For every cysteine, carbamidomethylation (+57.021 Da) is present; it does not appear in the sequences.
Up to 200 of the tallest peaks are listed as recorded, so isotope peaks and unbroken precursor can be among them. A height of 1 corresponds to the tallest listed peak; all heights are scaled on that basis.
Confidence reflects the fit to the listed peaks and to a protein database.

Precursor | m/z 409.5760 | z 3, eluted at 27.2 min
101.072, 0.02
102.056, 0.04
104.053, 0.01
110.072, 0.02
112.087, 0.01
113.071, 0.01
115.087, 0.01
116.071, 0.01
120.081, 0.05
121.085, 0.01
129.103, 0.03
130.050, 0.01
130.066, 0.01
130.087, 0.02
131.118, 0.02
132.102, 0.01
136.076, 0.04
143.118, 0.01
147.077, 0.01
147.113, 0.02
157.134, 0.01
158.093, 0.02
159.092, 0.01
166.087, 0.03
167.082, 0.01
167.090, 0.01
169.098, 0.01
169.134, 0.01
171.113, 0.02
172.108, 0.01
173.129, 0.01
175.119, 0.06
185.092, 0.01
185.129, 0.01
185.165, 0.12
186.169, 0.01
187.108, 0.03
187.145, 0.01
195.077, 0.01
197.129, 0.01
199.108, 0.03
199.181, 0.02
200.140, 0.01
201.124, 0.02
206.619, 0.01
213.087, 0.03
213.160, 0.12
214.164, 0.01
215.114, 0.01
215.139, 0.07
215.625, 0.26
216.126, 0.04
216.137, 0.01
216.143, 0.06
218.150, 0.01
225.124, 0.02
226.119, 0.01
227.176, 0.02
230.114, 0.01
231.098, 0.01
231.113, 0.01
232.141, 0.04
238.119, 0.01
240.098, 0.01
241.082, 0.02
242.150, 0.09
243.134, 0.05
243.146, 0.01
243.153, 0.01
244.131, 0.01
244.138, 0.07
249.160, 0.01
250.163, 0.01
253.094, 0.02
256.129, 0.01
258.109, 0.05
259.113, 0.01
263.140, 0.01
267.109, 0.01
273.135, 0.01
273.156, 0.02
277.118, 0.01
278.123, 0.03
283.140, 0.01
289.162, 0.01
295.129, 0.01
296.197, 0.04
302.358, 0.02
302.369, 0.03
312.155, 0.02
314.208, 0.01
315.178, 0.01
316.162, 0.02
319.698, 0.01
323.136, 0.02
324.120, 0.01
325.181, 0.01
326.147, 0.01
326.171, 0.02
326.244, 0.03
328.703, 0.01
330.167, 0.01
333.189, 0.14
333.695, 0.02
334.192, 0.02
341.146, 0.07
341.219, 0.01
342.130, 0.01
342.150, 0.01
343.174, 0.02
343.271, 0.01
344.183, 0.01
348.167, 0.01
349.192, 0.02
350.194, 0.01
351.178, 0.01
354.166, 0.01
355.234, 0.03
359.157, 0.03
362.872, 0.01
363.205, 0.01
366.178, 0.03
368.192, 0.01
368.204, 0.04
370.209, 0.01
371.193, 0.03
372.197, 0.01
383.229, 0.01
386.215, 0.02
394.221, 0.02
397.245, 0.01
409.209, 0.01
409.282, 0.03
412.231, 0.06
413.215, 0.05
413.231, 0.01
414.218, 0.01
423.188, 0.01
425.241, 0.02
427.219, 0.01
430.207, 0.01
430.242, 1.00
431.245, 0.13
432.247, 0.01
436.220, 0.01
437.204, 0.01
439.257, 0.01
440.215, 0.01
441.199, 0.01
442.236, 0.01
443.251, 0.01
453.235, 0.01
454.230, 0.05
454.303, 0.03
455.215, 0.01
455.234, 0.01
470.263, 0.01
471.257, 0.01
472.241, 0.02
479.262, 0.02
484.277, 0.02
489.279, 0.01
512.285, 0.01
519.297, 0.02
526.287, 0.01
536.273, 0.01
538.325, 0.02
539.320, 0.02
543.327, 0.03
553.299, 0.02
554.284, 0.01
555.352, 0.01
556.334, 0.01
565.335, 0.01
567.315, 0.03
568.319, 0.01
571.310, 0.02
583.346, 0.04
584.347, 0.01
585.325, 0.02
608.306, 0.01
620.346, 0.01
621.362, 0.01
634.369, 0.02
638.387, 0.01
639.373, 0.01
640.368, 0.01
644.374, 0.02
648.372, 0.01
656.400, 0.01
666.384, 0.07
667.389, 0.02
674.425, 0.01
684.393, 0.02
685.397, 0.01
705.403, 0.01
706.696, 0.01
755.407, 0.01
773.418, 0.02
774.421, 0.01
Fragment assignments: 175.119: y1 +R, 232.141: y2 +G, 333.189: y3 +T, 430.242: y4 +P, 215.625: y4^2, 543.327: y5 +I, 644.374: y6 +T, 773.418: y7 +E, 213.160: b2 +VL, 326.244: b3 +L, 454.303: b4 +Q, 583.346: b5 +E, 684.393: b6 +T, 158.093: y1-17, 215.114: y2-17, 315.178: y3-18, 316.162: y3-17, 412.231: y4-18, 413.215: y4-17, 206.619: y4-18^2, 755.407: y7-18, 442.236: y8-18^2, 565.335: b5-18, 666.384: b6-18, 185.165: a2, 555.352: a5, 656.400: a6, 171.113: PT-28 internal, 187.145: TI-28 internal, 197.129: TI-18 internal, 199.108: PT internal, 199.181: LL-28 internal, 213.087: ET-18 internal, 215.139: TI internal, 227.176: LL internal, 230.114: QE-28 internal, 231.098: ET internal, 238.119: PTG-18 internal, 240.098: QE-18 internal, 242.150: LQ internal, 256.129: PTG internal, 258.109: QE internal, 326.171: ETI-18 internal, 341.146: QET-18 internal, 344.183: ETI internal, 355.234: LLQ internal, 359.157: QET internal, 371.193: LQE internal, 472.241: LQET internal, 484.277: LLQE internal, 101.072: Imm-Q, 102.056: Imm-E, 112.087: Imm-R-17, 186.169: a2 13C, 214.164: b2 13C, 216.126: y4^2 13C, 243.153: LQ internal 13C, 259.113: QE internal 13C, 334.192: y3 13C, 342.150: QET-18 internal 13C, 372.197: LQE internal 13C, 413.231: y4-18 13C, 414.218: y4-17 13C, 431.245: y4 13C, 432.247: y4 13C2, 584.347: b5 13C, 667.389: b6-18 13C, 685.397: b6 13C, 774.421: y7 13C
Best match: VLLQETIPTGR, confident
Modifications: none
Molecular formula: C54H95N15O17
Calculated mass: 1225.7030 Da
Precursor error: +2.6 ppm
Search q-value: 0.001
Neutral mass: 1225.706 Da

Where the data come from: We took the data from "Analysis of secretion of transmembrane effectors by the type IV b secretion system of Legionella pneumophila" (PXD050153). Organism: Legionella pneumophila. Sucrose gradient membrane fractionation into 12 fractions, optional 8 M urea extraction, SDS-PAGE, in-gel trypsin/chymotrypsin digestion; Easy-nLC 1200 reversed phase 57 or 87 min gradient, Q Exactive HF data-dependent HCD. Enzyme: trypsin. Fragmentation | HCD.